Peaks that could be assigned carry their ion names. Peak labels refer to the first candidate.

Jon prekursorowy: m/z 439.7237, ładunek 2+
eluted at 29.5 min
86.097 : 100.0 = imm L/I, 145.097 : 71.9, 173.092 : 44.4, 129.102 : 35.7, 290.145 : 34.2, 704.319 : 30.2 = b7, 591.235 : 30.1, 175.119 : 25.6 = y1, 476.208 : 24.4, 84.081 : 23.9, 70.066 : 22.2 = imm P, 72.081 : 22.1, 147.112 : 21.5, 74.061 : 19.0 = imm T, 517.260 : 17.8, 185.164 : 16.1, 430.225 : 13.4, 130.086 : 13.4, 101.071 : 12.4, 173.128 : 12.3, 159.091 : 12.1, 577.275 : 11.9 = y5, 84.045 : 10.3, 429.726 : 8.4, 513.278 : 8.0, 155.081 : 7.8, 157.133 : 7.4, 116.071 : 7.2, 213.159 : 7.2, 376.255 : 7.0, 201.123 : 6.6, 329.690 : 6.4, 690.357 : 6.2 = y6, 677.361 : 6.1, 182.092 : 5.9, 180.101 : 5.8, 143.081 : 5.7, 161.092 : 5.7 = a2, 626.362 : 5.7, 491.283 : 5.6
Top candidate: STLSMSPR (40%); else STLAM[Oxidation]SPR (20%)
More than one sequence is compatible with the scan.

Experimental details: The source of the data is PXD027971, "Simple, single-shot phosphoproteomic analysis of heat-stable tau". Organisms in this study: Macaca mulatta and Rattus norvegicus. Experimental condition: material: dorsolateral prefrontal cortex; time: 15.5 years of age; age group: young; extract: heat-stable fraction, total lysate (unenriched). Proteolysis was carried out with trypsin. The spectra were recorded on Q Exactive.